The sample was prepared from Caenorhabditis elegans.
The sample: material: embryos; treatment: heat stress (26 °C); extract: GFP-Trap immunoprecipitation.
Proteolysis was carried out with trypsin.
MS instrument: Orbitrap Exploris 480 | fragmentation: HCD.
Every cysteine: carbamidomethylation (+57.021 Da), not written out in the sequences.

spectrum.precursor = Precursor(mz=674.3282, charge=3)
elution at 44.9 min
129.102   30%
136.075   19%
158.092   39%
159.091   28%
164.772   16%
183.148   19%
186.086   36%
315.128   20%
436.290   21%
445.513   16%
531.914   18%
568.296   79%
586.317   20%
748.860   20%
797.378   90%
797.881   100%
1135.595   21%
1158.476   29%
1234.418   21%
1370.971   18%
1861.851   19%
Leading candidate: NAELPPLKPDDMQYFDK (90%)
Modifications: none
Mass error: +0.8 ppm
Backbone bonds with an ion: 5 of 16
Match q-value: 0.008
Protein match: Splicing factor 3B subunit 1 domain-containing protein (sftb-1, G5EEQ8)
Organism: Caenorhabditis elegans
Residues whose order the peaks leave open: N1-A2, P6-K8, P9-K17
Fragment annotation: 797.881 b14-H2O++ | 797.378 y13++ | 158.092 a2 | 186.086 b2 | 129.102 y1-H2O | 1158.476 y9 | 436.290 int(PPLK) | 315.128 b3 | 748.860 y12++ | 136.075 immonium Y